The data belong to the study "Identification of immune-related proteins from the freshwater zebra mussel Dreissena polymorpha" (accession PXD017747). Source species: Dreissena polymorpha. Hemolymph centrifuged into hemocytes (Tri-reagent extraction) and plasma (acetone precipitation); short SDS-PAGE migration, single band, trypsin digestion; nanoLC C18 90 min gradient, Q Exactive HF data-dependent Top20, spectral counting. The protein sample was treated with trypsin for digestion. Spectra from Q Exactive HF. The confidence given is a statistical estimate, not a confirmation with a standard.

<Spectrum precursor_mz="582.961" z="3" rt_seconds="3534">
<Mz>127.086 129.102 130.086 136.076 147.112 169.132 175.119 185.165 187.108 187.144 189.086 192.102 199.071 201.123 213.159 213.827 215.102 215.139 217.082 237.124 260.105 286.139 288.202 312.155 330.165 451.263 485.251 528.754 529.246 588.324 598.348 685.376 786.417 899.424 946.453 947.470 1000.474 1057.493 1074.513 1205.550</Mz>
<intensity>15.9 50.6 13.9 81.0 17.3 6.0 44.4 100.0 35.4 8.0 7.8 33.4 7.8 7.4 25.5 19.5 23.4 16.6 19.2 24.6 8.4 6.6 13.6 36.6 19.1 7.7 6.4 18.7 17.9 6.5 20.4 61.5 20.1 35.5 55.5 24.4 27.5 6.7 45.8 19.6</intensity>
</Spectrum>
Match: LVDTLMQC(cam)TPHYIR - 0.99
Mods: carbamidomethylation on C8
Share of listed intensity explained: 70%
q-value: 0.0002
Observed mass: 1745.861 Da
Residues whose order the peaks leave open: L1-V2, D3-L5
What each peak is: 136.076 = Imm-Y | 175.119 = y1+ | 185.165 = a2+ | 187.108 = int VD-CO | 187.144 = int TL-CO | 189.086 = int DT-CO | 199.071 = int DT-H2O | 213.159 = b2+ | 215.102 = int VD | 215.139 = int TL | 217.082 = int DT | 260.105 = int MQ | 288.202 = y2+ | 312.155 = int DTL-H2O | 330.165 = int DTL | 451.263 = y3+ | 528.754 = y8-H2O++ | 529.246 = y8-NH3++ | 588.324 = y4+ | 685.376 = y5+ | 786.417 = y6+ | 946.453 = y7+ | 1057.493 = y8-NH3+ | 1074.513 = y8+ | 1205.550 = y9+